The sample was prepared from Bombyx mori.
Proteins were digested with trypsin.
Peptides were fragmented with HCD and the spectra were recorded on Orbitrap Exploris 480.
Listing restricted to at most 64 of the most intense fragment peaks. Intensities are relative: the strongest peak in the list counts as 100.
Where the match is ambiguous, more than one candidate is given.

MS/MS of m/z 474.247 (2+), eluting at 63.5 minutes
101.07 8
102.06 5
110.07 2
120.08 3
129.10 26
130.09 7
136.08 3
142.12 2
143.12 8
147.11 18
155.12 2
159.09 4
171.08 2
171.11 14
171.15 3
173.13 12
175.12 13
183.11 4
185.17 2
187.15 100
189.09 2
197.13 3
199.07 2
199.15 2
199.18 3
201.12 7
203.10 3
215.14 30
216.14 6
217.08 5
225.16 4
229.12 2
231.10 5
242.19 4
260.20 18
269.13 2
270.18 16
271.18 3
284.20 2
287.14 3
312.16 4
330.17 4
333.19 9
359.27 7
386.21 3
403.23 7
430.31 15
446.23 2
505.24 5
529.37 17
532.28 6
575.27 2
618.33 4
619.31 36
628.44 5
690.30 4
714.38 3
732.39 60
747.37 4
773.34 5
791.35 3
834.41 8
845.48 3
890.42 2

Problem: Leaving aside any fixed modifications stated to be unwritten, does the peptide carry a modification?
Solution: Yes, this peptide carries deamidation on N6.

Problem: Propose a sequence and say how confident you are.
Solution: LSEIGN(deam)WK
Confidence in the match: highly likely, 95%
Could also be: none

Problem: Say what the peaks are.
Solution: 147.11 y1, 333.19 y2, 505.24 y4, 618.33 y5, 747.37 y6, 834.41 y7, 201.12 b2, 330.17 b3, 129.10 y1-18, 130.09 y1-17, 183.11 b2-18, 312.16 b3-18, 173.13 a2, 102.06 imm. E, 159.09 imm. W

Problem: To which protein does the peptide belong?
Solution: Glucose-methanol-choline oxidoreductase N-terminal domain-containing protein (A0A8R2R6N7), residues 69 to 76.